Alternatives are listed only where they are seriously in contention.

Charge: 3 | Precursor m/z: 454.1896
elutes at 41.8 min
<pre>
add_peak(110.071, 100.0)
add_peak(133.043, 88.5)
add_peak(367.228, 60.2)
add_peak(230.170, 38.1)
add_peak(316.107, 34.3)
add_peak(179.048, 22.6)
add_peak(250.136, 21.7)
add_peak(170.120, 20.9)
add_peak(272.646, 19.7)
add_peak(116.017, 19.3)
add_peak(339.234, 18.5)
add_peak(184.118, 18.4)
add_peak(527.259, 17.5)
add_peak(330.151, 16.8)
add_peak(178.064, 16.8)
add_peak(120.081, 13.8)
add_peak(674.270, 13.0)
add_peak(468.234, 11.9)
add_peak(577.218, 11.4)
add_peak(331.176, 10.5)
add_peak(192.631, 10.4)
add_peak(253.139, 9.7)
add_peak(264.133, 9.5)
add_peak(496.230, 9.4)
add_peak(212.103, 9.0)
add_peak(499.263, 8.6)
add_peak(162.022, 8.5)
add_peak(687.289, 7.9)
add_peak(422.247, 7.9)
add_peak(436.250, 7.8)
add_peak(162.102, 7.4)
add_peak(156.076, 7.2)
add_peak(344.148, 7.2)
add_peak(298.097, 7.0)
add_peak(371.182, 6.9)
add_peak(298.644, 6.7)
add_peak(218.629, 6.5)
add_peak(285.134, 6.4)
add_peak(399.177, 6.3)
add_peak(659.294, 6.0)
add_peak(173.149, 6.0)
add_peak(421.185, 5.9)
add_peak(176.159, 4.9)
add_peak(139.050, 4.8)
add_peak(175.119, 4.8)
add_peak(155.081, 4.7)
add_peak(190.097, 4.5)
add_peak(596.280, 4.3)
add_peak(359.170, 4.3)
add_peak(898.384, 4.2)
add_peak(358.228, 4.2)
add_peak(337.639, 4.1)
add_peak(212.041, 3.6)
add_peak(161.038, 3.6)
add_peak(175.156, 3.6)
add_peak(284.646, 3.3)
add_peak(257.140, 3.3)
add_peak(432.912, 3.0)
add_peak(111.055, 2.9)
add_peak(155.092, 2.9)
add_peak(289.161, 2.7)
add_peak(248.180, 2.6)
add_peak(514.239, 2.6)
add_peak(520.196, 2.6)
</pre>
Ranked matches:
1) [TMT6plex]-HC[Carbamidomethyl]C[Carbamidomethyl]PGGFHC[Carbamidomethyl]: firm, 99%
Modified residues: a TMT 6/10/11-plex tag on the N-terminus, carbamidomethylation on C2, carbamidomethylation on C3 and carbamidomethylation on C9
Precursor mass error: -0.3 ppm
Bond coverage: 8 of 8
From protein: Progranulin (Grn, P28798)
Location: 553-561
Taxon: Mus musculus
Measured neutral mass: 1359.547 Da
Order not shown by the fragments: none
Labelled peaks:
immonium H: 110.07
immonium F: 120.08
immonium C(cam): 133.04
int. PG: 155.08
y1-H2O: 161.04
y1: 179.05
b1²⁺: 184.12
int. PGG: 212.10
cleaved tag: 230.17
int. FH-CO: 257.14
b2²⁺: 264.13
int. FH: 285.13
y2-H2O: 298.10
y2: 316.11
y6²⁺: 337.64
a1: 339.23
b3²⁺: 344.15
int. PGGF: 359.17
b1: 367.23
int. GGFH: 399.18
b5²⁺: 421.19
int. PGGFH: 496.23
a2: 499.26
y4: 520.20
b2: 527.26
y5: 577.22
a3: 659.29
y6: 674.27
b3: 687.29
b6: 898.38

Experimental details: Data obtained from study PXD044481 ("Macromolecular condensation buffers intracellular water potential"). Species sampled: Mus musculus. Recorded for this sample: material: primary lung fibroblasts; tmt channels: control, hypoosmotic, hyperosmotic, low temperature, high temperature (duplicates) mixed in one run. Protease: trypsin. How were the spectra acquired? On Q Exactive, using HCD.